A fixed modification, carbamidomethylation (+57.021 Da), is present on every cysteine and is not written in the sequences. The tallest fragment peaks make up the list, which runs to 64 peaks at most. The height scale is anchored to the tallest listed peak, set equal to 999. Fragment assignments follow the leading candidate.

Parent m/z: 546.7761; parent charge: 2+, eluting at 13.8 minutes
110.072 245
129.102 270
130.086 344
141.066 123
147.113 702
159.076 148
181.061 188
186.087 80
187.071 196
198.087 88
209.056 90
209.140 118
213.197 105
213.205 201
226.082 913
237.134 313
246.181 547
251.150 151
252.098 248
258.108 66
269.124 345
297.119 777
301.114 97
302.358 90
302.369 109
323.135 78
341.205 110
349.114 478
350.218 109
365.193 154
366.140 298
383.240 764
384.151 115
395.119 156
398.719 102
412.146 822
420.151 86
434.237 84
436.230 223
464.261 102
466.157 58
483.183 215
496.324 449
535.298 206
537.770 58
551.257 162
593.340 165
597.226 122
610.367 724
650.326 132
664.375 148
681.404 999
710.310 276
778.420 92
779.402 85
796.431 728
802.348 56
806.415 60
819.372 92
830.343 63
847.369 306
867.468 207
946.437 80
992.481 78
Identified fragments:
147.113: y1 +K
246.181: y2 +V
383.240: y3 +H
496.324: y4 +L
610.367: y5 +N
681.404: y6 +A
341.205: y6++
796.431: y7 +D
398.719: y7++
867.468: y8 +A
434.237: y8++
226.082: b2 +[Gln->pyro-Glu]-QN
297.119: b3 +A
412.146: b4 +D
483.183: b5 +A
597.226: b6 +N
710.310: b7 +L
847.369: b8 +H
946.437: b9 +V
129.102: y1-H2O
130.086: y1-NH3
593.340: y5-NH3
664.375: y6-NH3
778.420: y7-H2O
779.402: y7-NH3
209.056: b2-NH3
395.119: b4-NH3
466.157: b5-NH3
830.343: b8-NH3
198.087: a2
269.124: a3
384.151: a4
819.372: a8
537.770: prec-H2O++
159.076: int. AD-CO
186.087: int. NA
187.071: int. AD
209.140: int. HV-CO
237.134: int. HV
251.150: int. LH
258.108: int. ADA
301.114: int. NAD
350.218: int. LHV
365.193: int. NLH
436.230: int. ANLH
464.261: int. NLHV
110.072: immonium H
Proposed peptide: [Gln->pyro-Glu]-QNADANLHVK
Confidence: confident, 99%
Error: +1.5 ppm; Backbone bonds with an ion: 8 of 9; Protein: Uncharacterized protein (C3928_07205, A0A0C9MJM3); Protein's organism: Legionella pneumophila

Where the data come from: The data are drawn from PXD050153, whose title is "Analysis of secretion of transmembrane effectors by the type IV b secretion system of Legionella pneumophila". Sample from Legionella pneumophila. Enzymatic digestion was performed using trypsin. The instrument in this experiment was Q Exactive; ions were fragmented by HCD.